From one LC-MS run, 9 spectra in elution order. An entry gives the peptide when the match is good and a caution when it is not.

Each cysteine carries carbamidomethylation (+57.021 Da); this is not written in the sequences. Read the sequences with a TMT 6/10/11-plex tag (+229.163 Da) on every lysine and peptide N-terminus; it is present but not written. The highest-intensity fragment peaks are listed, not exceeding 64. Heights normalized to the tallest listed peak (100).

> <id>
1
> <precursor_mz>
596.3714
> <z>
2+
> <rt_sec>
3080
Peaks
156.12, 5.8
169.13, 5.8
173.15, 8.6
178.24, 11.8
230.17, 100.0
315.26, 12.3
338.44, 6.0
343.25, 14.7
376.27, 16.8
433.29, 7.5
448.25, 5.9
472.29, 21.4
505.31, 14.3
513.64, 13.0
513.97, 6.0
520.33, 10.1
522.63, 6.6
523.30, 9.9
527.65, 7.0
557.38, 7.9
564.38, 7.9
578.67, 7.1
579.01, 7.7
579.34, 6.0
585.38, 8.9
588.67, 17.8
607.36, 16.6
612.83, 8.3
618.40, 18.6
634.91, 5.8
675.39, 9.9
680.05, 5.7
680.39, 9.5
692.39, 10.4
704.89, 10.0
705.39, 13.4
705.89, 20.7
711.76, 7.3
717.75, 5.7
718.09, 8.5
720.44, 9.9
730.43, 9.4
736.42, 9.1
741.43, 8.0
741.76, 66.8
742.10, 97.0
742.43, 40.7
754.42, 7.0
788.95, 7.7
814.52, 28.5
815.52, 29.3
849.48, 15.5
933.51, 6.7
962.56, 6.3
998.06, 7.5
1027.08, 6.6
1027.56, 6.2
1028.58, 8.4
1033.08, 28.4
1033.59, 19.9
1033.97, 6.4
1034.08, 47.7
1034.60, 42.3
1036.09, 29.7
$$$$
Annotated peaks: y1 +K = 376.27; y2 +G = 433.29; y3 +S = 520.33; y4 +S = 607.36; y5 +I = 720.44; y6 +E = 849.48; b1 +L = 343.25; b2 +E = 472.29; b3 +I = 585.38; b5-18 = 741.43; a1 = 315.26; a3 = 557.38; intact tag = 230.17
What it could be:
  LEISSGK (strong, 90%)
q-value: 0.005 | Source protein: polyribonucleotide nucleotidyltransferase (PNPT1, A0ABI7VQZ0) | Protein positions: 56-62 | Neutral mass: 1190.728 Da

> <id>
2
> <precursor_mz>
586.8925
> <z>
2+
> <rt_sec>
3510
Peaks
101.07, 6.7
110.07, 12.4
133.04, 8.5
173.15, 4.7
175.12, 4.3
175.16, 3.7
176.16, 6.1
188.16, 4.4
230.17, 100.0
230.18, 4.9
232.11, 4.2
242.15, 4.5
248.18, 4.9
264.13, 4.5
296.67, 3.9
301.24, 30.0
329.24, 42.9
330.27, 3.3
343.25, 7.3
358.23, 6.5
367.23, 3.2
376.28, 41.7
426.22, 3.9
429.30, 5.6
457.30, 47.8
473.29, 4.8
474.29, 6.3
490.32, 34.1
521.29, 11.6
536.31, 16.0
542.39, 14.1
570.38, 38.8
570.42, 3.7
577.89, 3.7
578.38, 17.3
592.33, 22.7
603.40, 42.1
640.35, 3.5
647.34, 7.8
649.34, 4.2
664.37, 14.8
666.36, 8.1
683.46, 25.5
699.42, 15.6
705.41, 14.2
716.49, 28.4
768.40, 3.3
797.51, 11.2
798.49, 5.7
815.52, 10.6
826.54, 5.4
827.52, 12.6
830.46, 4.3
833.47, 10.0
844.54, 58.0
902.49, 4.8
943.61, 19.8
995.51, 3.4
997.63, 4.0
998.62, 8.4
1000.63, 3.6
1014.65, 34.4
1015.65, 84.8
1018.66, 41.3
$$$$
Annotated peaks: nothing assigned
What it could be: no reliable match
Neutral mass: 1171.770 Da

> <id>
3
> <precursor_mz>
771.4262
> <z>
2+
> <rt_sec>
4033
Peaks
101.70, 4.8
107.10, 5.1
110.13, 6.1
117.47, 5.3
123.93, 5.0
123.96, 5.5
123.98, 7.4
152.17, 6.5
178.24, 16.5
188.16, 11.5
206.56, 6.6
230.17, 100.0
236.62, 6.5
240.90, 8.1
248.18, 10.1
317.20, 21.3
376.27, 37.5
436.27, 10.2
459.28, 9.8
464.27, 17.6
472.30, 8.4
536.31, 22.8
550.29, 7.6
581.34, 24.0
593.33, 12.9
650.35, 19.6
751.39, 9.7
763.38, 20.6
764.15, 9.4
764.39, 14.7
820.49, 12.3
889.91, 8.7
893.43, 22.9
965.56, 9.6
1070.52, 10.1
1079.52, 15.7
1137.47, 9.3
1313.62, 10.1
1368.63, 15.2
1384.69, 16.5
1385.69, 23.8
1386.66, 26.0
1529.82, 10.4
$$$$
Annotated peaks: nothing assigned
What it could be: no reliable match
Neutral mass: 1540.838 Da

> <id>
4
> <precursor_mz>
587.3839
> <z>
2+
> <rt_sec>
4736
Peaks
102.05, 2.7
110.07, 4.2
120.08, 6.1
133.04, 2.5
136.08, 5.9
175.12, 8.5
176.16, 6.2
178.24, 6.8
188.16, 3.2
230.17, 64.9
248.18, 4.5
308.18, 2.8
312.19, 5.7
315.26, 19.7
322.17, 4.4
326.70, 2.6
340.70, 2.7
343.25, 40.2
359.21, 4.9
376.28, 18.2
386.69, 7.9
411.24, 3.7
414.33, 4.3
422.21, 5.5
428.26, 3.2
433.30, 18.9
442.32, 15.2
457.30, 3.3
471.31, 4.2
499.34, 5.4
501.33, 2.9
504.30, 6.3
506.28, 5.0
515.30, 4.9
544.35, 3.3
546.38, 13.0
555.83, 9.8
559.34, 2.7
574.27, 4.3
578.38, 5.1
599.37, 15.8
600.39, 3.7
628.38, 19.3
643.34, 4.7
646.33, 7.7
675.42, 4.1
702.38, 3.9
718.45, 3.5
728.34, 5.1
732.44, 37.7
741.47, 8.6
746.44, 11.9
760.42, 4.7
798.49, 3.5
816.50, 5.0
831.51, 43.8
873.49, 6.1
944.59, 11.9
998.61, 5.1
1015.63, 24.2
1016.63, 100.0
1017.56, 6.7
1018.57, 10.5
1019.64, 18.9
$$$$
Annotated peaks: y1 +K = 376.28; y2 +G = 433.30; y3 +I = 546.38; y4 +E = 675.42; y5 +G = 732.44; y6 +V = 831.51; b1 +L = 343.25; b2 +V = 442.32; b3 +G = 499.34; b4 +E = 628.38; b5 +I = 741.47; b6 +G = 798.49; a1 = 315.26; a2 = 414.33; a4 = 600.39; p-18(2+) = 578.38; imm. E = 102.05; intact tag = 230.17
What it could be:
  LVGEIGK (very weak, 30%)
  LGVEIGK (very weak, 20%)
Two adjacent residues could be the other way round.
Neutral mass: 1172.753 Da

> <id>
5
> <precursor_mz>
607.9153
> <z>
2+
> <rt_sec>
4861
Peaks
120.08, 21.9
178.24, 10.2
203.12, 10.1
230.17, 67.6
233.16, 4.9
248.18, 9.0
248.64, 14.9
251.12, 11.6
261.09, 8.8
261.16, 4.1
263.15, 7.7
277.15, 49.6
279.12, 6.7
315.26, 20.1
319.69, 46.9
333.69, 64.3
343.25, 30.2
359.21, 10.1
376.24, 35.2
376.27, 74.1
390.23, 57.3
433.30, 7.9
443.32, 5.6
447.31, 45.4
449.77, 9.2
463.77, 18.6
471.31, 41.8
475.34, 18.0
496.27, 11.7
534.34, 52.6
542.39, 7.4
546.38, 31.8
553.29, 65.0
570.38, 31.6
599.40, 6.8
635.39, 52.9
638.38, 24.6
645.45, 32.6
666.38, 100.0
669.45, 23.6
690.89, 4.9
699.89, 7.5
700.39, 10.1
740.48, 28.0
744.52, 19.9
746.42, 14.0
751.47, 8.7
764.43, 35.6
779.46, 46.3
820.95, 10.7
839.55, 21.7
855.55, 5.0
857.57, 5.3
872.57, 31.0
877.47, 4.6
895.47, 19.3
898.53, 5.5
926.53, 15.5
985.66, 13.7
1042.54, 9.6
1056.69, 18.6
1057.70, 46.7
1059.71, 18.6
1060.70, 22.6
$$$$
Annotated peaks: nothing assigned
What it could be: not identified
Neutral mass: 1213.816 Da

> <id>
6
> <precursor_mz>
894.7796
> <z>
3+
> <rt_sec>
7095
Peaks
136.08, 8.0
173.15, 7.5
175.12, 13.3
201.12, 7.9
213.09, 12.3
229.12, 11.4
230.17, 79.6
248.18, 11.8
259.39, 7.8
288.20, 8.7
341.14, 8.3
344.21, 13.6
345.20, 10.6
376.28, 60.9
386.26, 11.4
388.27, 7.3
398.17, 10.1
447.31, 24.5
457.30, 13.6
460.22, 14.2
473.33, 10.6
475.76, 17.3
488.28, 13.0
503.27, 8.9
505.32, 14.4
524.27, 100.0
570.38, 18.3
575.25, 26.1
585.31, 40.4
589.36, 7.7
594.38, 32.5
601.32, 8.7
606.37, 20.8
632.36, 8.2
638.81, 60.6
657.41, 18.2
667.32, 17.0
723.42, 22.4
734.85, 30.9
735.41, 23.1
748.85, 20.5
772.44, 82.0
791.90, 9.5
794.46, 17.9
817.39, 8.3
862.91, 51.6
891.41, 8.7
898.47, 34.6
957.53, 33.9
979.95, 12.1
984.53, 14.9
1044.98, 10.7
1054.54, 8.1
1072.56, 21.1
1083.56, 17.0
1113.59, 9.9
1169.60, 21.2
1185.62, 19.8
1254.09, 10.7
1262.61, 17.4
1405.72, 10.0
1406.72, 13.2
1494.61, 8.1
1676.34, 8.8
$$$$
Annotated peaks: nothing assigned
What it could be: no reliable match
Neutral mass: 2681.317 Da

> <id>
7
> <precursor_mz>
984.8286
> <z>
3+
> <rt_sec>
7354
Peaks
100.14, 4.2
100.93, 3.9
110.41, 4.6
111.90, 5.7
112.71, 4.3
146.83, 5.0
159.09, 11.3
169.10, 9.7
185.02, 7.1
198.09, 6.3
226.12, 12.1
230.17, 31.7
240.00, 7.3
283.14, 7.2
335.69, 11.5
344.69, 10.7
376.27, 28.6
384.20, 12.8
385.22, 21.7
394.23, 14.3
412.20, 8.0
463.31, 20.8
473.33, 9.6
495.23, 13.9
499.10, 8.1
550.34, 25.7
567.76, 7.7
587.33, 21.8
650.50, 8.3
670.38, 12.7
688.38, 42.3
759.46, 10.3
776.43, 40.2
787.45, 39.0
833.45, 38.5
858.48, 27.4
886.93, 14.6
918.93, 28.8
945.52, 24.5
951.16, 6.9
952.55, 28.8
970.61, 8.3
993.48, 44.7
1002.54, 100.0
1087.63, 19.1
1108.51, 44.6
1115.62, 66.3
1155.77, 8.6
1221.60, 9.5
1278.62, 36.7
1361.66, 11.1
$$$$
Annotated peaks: nothing assigned
What it could be: none found
Neutral mass: 2951.464 Da

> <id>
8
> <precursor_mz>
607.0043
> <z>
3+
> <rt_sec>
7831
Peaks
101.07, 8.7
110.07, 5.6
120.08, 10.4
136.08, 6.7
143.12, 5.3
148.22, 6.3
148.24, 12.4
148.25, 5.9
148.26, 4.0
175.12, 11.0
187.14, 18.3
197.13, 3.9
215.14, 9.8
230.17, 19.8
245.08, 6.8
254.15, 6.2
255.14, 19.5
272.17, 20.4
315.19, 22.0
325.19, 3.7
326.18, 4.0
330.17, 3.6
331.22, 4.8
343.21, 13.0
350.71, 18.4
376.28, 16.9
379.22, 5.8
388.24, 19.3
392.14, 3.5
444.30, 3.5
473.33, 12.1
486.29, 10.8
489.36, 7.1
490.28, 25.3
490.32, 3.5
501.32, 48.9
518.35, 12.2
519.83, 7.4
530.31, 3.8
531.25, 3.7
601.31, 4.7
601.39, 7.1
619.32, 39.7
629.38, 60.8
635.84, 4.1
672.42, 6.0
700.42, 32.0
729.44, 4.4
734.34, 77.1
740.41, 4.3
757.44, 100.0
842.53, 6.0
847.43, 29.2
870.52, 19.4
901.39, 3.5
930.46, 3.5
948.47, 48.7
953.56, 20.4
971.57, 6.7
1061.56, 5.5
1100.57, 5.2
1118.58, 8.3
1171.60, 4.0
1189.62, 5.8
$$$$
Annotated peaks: nothing assigned
What it could be: unassigned
Neutral mass: 1817.991 Da

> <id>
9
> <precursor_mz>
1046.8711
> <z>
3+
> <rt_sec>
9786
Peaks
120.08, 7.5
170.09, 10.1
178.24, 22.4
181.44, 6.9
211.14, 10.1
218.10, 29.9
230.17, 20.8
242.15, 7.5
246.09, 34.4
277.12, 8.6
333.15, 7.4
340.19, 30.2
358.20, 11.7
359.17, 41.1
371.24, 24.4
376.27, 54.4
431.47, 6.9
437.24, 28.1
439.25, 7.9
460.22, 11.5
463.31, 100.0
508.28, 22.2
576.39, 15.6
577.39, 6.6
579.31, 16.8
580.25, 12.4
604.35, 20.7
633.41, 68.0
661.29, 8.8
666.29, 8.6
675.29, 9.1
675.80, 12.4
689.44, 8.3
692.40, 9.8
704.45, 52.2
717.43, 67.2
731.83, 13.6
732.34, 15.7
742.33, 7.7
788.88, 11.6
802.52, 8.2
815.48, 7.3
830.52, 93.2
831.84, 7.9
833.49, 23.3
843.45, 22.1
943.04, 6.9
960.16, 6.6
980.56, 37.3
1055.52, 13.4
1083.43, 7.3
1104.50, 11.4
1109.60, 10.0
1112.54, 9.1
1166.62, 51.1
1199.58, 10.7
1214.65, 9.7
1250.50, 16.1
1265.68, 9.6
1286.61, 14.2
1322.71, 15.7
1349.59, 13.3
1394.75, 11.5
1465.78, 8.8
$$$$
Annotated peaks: nothing assigned
What it could be: unidentified
Neutral mass: 3137.591 Da

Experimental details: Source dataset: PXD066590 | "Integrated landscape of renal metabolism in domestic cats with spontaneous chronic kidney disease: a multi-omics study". Origin (species): Felis catus. The sample: material: kidney cortex. The protease used was trypsin. The mass spectrometer was Orbitrap Fusion Lumos.